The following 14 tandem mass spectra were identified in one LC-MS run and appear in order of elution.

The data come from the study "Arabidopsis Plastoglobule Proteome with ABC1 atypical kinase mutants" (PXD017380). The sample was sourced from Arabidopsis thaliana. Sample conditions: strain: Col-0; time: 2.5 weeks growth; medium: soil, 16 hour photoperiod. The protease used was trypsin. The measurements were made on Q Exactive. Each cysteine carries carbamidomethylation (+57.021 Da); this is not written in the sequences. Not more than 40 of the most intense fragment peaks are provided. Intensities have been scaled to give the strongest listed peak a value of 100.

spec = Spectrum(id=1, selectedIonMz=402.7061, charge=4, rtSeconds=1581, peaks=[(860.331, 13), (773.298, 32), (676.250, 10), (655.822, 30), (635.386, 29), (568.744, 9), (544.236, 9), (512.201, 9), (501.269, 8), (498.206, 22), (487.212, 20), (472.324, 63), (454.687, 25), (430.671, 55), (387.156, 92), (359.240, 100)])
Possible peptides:
1. ISPGHDHNDYLLAR (prob. 90%)
Ions assigned: 359.24 y3, 472.32 y4, 487.21 b9++, 501.27 y8++, 568.74 b10++, 635.39 y5, 655.82 y11++

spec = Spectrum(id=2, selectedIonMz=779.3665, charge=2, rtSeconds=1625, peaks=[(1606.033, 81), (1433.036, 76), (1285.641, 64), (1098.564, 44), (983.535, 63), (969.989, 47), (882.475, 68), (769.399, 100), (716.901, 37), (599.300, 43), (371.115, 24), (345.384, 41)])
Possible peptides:
1. SGEDADTLGLTGHER (prob. 90%)
Ions assigned: 371.12 b4-H2O, 599.30 y5, 769.40 y7, 882.48 y8, 983.54 y9, 1098.56 y10

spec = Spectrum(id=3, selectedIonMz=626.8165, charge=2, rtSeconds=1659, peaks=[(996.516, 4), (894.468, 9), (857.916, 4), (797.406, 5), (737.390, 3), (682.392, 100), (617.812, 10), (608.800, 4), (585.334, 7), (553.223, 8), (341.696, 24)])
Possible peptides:
1. QETPDPPEALR (prob. 90%)
Ions assigned: 341.70 y6++, 553.22 b5-H2O, 585.33 y5, 617.81 precursor-H2O++, 682.39 y6, 797.41 y7, 894.47 y8

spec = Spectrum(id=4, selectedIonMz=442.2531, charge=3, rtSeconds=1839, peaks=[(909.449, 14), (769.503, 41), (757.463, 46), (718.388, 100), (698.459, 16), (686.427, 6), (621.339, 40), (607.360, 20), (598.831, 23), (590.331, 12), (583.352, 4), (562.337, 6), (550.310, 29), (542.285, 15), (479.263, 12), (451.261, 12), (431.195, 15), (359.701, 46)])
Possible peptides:
1. KLLDHPAFDLR (prob. 90%)
Ions assigned: 359.70 y6++, 431.20 internal PAFD, 479.26 internal LLDH, 542.29 y9++, 590.33 b5-NH3, 598.83 y10++, 607.36 b5, 621.34 y5, 718.39 y6

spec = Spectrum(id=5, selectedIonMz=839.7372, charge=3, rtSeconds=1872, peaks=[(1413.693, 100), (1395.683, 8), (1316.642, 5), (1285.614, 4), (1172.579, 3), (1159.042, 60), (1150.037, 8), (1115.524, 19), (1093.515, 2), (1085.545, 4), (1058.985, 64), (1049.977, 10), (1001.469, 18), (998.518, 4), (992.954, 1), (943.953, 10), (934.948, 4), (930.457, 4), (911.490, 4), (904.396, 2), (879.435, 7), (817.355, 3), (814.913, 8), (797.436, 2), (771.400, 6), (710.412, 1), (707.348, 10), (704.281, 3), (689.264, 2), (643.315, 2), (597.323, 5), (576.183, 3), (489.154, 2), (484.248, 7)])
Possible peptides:
1. SLSIDDEESKPGSSSSNSLLYSSK (prob. 99%)
Ions assigned: 484.25 y4, 597.32 y5, 707.35 y14++, 710.41 y6, 771.40 y15++, 797.44 y7, 814.91 y16++, 879.44 y17++, 904.40 b18++, 911.49 y8, 934.95 y18-H2O++, 943.95 y18++, 992.95 y19-NH3++, 998.52 y9, 1001.47 y19++, 1049.98 y20-H2O++, 1058.99 y20++, 1085.55 y10, 1115.52 y21++, 1150.04 y22-H2O++, 1159.04 y22++, 1172.58 y11, 1316.64 y13, 1395.68 y14-H2O, 1413.69 y14

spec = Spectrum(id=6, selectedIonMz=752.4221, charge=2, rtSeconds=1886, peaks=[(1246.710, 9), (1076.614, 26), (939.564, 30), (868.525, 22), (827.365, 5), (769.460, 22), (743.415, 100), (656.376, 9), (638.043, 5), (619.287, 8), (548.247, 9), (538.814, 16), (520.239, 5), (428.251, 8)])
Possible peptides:
1. QEGLHAVIVEVGPR (prob. 90%)
Ions assigned: 538.81 y10++, 548.25 b5-NH3, 619.29 b6-NH3, 656.38 y6, 743.42 precursor-H2O++, 769.46 y7, 868.53 y8, 939.56 y9, 1076.61 y10, 1246.71 y12

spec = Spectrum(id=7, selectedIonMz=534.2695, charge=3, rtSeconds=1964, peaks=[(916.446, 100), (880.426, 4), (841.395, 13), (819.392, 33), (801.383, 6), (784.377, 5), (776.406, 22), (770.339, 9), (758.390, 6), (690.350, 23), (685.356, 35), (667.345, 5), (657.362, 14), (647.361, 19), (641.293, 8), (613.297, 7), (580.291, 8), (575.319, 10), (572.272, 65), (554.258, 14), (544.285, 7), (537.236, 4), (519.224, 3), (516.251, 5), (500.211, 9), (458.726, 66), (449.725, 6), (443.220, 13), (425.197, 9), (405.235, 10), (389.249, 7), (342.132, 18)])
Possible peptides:
1. KGQEEIPEDWLEK (prob. 99%)
Ions assigned: 342.13 internal PED, 449.73 y7-H2O++, 458.73 y7++, 554.26 b5-H2O, 572.27 b5, 575.32 y4, 641.29 internal PEDWL, 657.36 a6, 667.35 b6-H2O, 685.36 b6, 690.35 y5, 770.34 internal PEDWLE, 801.38 y6-H2O, 819.39 y6, 916.45 y7

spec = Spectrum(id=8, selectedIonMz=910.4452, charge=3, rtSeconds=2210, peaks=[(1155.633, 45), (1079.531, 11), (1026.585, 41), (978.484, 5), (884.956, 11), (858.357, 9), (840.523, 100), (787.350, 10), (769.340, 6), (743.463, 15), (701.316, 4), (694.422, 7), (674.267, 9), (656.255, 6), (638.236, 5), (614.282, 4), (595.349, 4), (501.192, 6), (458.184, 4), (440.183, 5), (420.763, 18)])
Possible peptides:
1. EVNDSELSSPSSDNLEDAPPSISLVK (prob. 90%)
Ions assigned: 420.76 y8++, 440.18 b4-H2O, 458.18 b4, 595.35 internal PPSISL, 614.28 internal PSSDNL, 656.26 b6-H2O, 674.27 b6, 743.46 y7, 769.34 b7-H2O, 787.35 b7, 840.52 y8, 884.96 y17++, 1026.59 y10, 1155.63 y11

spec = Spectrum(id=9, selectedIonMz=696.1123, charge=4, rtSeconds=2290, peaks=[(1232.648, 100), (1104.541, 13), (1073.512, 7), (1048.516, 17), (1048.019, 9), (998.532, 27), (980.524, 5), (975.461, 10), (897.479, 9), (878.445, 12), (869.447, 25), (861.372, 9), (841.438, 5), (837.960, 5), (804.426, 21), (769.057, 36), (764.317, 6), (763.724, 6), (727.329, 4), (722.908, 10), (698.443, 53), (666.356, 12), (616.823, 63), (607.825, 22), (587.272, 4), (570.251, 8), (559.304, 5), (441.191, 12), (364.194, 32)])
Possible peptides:
1. SYILPLDDEQYLVPHTSLVQDAHK (prob. 90%)
Ions assigned: 607.83 y11-H2O++, 616.82 y11++, 666.36 y12++, 722.91 y13++, 769.06 y20+++, 804.43 y14++, 897.48 y8, 980.52 y9-H2O, 998.53 y9, 1048.02 y18++, 1048.52 y18++ 13C, 1104.54 y19++, 1232.65 y11

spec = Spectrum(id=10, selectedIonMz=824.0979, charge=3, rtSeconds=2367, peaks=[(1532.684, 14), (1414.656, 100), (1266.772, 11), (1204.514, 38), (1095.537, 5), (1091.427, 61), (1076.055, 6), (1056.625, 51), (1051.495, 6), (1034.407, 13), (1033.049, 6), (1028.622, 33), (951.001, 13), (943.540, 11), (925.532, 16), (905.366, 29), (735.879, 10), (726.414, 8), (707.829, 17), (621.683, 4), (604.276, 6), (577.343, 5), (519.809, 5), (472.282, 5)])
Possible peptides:
1. RFAILSGPTIPIIGEGDEEANDR (prob. 90%)
Ions assigned: 519.81 b10-H2O++, 577.34 b11++, 604.28 y5, 707.83 y13++, 905.37 y8, 925.53 b9-H2O, 943.54 b9, 1034.41 y9, 1056.63 b10, 1091.43 y10, 1204.51 y11, 1266.77 b12, 1414.66 y13

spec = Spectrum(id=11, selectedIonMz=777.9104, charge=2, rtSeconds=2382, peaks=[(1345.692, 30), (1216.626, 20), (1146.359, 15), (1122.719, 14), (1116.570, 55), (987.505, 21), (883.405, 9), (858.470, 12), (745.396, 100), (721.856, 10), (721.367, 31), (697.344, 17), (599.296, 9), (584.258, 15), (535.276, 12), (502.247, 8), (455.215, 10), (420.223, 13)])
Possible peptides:
1. IPEVEEIPLDWSK (prob. 99%)
Ions assigned: 420.22 y3, 455.22 internal PEVE, 584.26 internal PEVEE, 697.34 b6, 721.37 y12++, 745.40 y6, 858.47 y7, 987.51 y8, 1116.57 y9

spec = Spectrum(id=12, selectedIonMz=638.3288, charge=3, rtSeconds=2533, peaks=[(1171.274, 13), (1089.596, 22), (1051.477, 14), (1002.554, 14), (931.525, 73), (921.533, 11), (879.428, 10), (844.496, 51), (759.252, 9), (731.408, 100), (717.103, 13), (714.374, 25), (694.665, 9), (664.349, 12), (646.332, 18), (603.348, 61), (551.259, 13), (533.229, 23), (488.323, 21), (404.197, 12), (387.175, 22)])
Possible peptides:
1. QQFFLCSASLQDIISR (prob. 99%)
Ions assigned: 404.20 b3, 488.32 y4, 551.26 b4, 603.35 y5, 646.33 b5-H2O, 664.35 b5, 714.37 y6-NH3, 731.41 y6, 844.50 y7, 931.53 y8, 1002.55 y9, 1051.48 b9-H2O, 1089.60 y10

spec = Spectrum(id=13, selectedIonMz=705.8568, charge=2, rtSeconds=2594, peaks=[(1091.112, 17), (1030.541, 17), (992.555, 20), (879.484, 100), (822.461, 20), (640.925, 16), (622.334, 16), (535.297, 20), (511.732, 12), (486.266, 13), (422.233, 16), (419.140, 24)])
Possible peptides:
1. [+42.0106]-MMNLGSLSLSTSK (prob. 90%)
Ions assigned: 419.14 b3, 622.33 y6, 822.46 y8, 879.48 y9, 992.56 y10

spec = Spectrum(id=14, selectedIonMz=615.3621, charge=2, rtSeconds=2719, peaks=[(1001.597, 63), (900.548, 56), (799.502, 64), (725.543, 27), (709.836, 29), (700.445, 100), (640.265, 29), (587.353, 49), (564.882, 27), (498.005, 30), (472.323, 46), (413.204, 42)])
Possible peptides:
1. DITTVLDLALR (prob. 99%)
Ions assigned: 413.20 b4-H2O, 472.32 y4, 587.35 y5, 799.50 y7, 900.55 y8, 1001.60 y9